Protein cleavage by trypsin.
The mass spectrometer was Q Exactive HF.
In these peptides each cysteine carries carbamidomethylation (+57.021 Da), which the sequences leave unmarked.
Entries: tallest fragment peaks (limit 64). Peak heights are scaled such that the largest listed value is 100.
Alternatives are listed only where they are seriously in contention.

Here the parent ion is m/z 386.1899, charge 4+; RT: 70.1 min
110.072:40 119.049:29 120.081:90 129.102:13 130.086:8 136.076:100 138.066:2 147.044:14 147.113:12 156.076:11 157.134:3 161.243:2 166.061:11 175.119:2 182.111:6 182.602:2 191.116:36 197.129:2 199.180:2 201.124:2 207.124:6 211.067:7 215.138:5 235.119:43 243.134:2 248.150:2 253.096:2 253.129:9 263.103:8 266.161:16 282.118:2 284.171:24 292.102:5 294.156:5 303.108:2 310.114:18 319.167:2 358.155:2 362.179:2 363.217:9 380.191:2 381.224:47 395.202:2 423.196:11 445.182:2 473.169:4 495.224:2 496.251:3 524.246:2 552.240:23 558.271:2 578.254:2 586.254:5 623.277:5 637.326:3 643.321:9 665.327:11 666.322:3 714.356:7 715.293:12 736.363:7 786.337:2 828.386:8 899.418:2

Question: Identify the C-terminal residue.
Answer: Lysine, K.

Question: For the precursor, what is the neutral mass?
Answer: 1540.730 Da. Working: subtract the proton mass 1.00728 from the m/z, then multiply by 4.

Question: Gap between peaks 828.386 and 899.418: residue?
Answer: The peaks are 71.032 apart, matching alanine (A) with residue mass 71.037.

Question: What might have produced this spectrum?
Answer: YGDHIELAFDPHK
Certainty: near certain

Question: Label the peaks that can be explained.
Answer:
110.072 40 H immonium
119.049 29 n/a
120.081 90 F immonium
129.102 13 y1-H2O
130.086 8 y1-NH3
136.076 100 Y immonium
138.066 2 n/a
147.044 14 n/a
147.113 12 y1
156.076 11 n/a
157.134 3 n/a
161.243 2 n/a
166.061 11 n/a
175.119 2 n/a
182.111 6 n/a
182.602 2 y3-NH3²⁺
191.116 36 y3²⁺
197.129 2 n/a
199.180 2 n/a
201.124 2 n/a
207.124 6 internal PH-CO
211.067 7 n/a
215.138 5 internal IE-CO
235.119 43 internal PH
243.134 2 internal IE
248.150 2 n/a
253.096 2 n/a
253.129 9 n/a
263.103 8 internal FD
266.161 16 y2-H2O
282.118 2 n/a
284.171 24 y2
292.102 5 n/a
294.156 5 n/a
303.108 2 n/a
310.114 18 internal GDH
319.167 2 n/a
358.155 2 b6²⁺
362.179 2 internal HIE-H2O
363.217 9 n/a
380.191 2 internal HIE
381.224 47 y3
395.202 2 n/a
423.196 11 internal GDHI
445.182 2 n/a
473.169 4 n/a
495.224 2 n/a
496.251 3 y4
524.246 2 n/a
552.240 23 n/a
558.271 2 n/a
578.254 2 n/a
586.254 5 n/a
623.277 5 n/a
637.326 3 n/a
643.321 9 y5
665.327 11 n/a
666.322 3 n/a
714.356 7 y6
715.293 12 n/a
736.363 7 n/a
786.337 2 n/a
828.386 8 b7
899.418 2 b8

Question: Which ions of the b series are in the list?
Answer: b6, b7 and b8.

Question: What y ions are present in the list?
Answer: y1, y2, y3, y4, y5 and y6.